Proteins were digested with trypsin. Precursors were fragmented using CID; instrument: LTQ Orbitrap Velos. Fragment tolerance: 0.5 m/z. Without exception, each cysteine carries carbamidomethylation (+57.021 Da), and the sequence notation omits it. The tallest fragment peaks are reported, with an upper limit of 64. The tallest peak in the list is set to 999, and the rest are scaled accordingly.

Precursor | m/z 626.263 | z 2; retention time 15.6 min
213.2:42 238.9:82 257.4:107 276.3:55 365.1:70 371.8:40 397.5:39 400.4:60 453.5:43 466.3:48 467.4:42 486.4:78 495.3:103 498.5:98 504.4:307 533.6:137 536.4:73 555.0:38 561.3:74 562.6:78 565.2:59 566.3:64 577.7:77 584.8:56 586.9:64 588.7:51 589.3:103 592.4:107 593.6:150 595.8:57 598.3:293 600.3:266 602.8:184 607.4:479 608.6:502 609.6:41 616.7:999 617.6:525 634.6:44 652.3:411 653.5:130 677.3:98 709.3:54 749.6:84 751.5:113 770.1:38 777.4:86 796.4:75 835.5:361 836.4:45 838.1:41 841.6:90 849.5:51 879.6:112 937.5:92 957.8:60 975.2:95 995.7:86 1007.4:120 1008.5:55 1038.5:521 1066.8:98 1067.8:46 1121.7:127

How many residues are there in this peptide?
Length: 11 residues.

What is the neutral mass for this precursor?
Multiplying (m/z − 1.00728) by 2 gives a neutral mass of 1250.511 Da.

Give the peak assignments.
677.3	y5
835.5	y7
995.7	y8
498.5	y8 2+
1066.8	y9
257.4	b3
504.4	b5
400.4	b4-NH3
486.4	b5-H2O
836.4	y7 iso1
1067.8	y9 iso1

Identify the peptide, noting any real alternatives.
ANACSADNCLR (secure)

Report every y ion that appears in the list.
y5, y7, y8 and y9.

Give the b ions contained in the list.
b3 and b5.

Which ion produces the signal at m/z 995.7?
The signal at m/z 995.7 corresponds to y8, namely the last 8 residues (CSADNCLR), charge 1+.

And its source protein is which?
Uncharacterized protein (BN1708_008921, A0A0G4N9F2), residues 489 to 499 (not unique: other genes encoding it, 1).